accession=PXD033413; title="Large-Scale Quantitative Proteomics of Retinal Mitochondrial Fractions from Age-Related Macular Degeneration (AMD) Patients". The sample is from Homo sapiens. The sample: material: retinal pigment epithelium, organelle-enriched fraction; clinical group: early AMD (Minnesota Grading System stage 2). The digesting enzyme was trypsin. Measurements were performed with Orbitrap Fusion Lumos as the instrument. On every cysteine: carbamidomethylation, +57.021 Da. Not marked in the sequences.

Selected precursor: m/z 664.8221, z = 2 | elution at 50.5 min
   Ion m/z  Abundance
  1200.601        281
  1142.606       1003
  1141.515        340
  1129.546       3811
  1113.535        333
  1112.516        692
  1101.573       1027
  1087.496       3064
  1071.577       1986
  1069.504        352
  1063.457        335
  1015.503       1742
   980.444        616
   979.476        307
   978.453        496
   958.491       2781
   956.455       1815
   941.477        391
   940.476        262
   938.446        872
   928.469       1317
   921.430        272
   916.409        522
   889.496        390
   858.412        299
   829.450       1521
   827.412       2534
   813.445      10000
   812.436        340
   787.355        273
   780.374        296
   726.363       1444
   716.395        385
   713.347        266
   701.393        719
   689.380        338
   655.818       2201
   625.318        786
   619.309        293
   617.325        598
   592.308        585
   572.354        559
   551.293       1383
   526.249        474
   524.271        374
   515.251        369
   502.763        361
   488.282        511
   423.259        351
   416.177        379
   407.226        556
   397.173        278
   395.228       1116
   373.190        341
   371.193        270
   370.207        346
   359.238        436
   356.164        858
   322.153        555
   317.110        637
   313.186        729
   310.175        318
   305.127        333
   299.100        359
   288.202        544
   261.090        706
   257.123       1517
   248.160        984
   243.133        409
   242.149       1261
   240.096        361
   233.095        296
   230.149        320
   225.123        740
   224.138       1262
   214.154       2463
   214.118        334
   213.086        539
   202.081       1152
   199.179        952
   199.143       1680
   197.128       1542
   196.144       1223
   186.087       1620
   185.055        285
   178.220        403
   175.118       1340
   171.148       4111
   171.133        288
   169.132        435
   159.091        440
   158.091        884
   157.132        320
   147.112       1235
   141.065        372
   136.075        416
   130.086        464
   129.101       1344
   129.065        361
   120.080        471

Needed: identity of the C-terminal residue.
Lysine [K].

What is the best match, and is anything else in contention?
QLMETTTEFTK
How sure: very high

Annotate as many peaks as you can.
147.11 is y1; 248.16 is y2; 395.23 is y3; 524.27 is y4; 625.32 is y5; 726.36 is y6; 827.41 is y7; 956.46 is y8; 1087.50 is y9; 242.15 is b2; 373.19 is b3; 129.10 is y1-H2O; 130.09 is y1-NH3; 230.15 is y2-H2O; 938.45 is y8-H2O; 224.14 is b2-H2O; 225.12 is b2-NH3; 356.16 is b3-NH3; 916.41 is b8-H2O; 214.15 is a2; 655.82 is prec-H2O 2+; 120.08 is F immonium
Apparently also in the isolation window: VVNSDPVEEAIR (2+, m/z 664.34): 175.12 is y1; 199.14 is b2; 288.20 is y2; 313.19 is b3; 359.24 is y3; 488.28 is y4; 617.33 is y5; 716.40 is y6; 813.45 is y7; 928.47 is y8; 1015.50 is y9; 1129.55 is y10